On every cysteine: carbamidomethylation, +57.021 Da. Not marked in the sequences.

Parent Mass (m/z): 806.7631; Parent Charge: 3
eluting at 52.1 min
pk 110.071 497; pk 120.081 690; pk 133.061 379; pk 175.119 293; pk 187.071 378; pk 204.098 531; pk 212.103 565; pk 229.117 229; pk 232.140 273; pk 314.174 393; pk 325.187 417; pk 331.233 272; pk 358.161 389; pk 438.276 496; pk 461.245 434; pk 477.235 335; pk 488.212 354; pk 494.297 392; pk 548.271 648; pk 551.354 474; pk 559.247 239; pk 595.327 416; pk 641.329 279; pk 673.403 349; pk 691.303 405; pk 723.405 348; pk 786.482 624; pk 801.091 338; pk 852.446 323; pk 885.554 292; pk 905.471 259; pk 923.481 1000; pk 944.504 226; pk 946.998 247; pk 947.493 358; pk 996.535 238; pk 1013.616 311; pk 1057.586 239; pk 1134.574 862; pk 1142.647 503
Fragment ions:
  120.081 immonium F
  110.071 immonium H
  801.091 p-NH3^3
  175.119 y1
  232.140 y2
Best match: VDLHFIALVHVDGHLYELDGR [55%]; MPLPYVGMALRRLAWAVASCR [5%]
More than one peptide fits the precursor and some of the fragments.
Measured neutral mass: 2417.267 Da
Looks chimeric with: LDEIEQVILVGGATR/2 at m/z 806.95, with b2 229.117, b3 358.161, y5 461.245, y7 673.403, y8 786.482, y9 885.554, y10 1013.616, y11 1142.647

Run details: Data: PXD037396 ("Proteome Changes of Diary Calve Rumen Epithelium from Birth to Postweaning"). Source species: Bos taurus. Recorded for this sample: strain: Holstein; material: rumen epithelium. The digest was prepared with trypsin. Acquisition details: instrument Q Exactive HF, fragmentation HCD.